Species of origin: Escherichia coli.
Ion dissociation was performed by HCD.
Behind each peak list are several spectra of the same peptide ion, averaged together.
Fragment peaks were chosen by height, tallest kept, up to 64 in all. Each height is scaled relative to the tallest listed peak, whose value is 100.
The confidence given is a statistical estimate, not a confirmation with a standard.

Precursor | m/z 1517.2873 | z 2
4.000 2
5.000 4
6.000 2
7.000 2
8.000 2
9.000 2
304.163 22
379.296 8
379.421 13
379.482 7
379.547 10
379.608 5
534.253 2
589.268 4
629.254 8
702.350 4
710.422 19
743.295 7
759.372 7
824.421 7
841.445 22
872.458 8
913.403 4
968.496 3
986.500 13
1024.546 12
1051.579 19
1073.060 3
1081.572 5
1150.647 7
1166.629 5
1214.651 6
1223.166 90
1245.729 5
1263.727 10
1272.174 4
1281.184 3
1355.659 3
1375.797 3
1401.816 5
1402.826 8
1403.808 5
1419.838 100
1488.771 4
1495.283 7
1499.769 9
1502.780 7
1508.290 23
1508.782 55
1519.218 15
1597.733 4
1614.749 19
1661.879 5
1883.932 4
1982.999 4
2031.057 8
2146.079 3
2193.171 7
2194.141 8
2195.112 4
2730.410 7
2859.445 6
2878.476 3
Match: AIMASDLGLNPNSAGSDIRVPLPPLTEER
Confidence: 0.99
Mods: none; Formula: C130H217N37O44S; Protein match: Ribosome-recycling factor (frr, P0A805); Organism: Escherichia coli; Order not fixed by the main ion series: A1-D6, P11-A14, G15-D17, I18-R19, P21-L22, P23-L25, T26-E27
Fragment assignments: y2 at 304.163, y4 at 534.253, y7 at 841.445, y9 at 1051.579, y10 at 1150.647, y12 at 1419.838, y19^2 at 1024.546, y20^2 at 1081.572, y22^2 at 1166.629, y23^2 at 1223.166, b6 at 589.268, b7 at 702.350, b8 at 759.372, b9 at 872.458, b10 at 986.500, b14 at 1355.659, b17 at 1614.749, b19 at 1883.932, b20 at 1982.999, b27 at 2730.410, b28 at 2859.445, y7-NH3 at 824.421, y12-H2O at 1401.816, y12-NH3 at 1402.826, y15-NH3 at 1661.879, y19-NH3 at 2031.057, y20-NH3^2 at 1073.060, y23-NH3^2 at 1214.651, y24-NH3^2 at 1272.174, b10-H2O at 968.496, b17-NH3 at 1597.733, prec-H2O^2 at 1508.290, prec-NH3^2 at 1508.782, y12-NH3+i at 1403.808